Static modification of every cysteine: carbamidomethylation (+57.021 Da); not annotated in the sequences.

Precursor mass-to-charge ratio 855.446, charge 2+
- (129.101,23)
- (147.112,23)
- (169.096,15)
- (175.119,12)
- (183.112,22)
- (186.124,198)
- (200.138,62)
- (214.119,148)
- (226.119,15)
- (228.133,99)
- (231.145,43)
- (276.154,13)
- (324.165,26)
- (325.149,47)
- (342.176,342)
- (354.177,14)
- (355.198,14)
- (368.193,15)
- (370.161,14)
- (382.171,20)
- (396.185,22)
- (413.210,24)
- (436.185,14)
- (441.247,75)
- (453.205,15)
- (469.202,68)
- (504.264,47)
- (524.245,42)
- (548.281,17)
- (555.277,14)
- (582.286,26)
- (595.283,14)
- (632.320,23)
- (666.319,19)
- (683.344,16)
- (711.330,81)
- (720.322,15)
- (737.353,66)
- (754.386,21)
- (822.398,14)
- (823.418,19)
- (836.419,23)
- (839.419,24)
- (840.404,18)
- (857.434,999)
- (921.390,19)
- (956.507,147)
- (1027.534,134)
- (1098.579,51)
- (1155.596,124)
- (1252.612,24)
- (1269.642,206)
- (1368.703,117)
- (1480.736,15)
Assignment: NVQVNGAAVPQQDLEK (0.99)
Elemental formula: C72H120N22O26 | Monoisotopic mass: 1708.8744 Da | Bonds covered: 12 of 15 | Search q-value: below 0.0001 | Measured neutral mass: 1708.877 Da | Residues the ladder does not order: N1-V2, P10-Q11, D13-L14
Fragment assignments:
  129.101 y1-H2O
  147.112 y1
  186.124 a2
  200.138 int VQ-CO
  214.119 b2
  226.119 int PQ
  228.133 int VQ
  276.154 y2
  324.165 b3-H2O
  325.149 b3-NH3
  342.176 b3
  354.177 int PQQ
  441.247 b4
  469.202 int PQQD
  504.264 y4
  582.286 int PQQDL
  595.283 b6-NH3
  632.320 y5
  666.319 b7-NH3
  683.344 b7
  711.330 int PQQDLE
  737.353 b8-NH3
  754.386 b8
  836.419 b9-NH3
  839.419 y7-H2O
  840.404 y7-NH3
  857.434 y7
  956.507 y8
  1027.534 y9
  1098.579 y10
  1155.596 y11
  1252.612 y12-NH3
  1269.642 y12
  1368.703 y13

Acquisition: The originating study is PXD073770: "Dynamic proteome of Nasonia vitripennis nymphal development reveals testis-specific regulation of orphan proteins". The sample under study is from Nasonia vitripennis. Protease used: trypsin. Mass spectrometer: Q Exactive HF.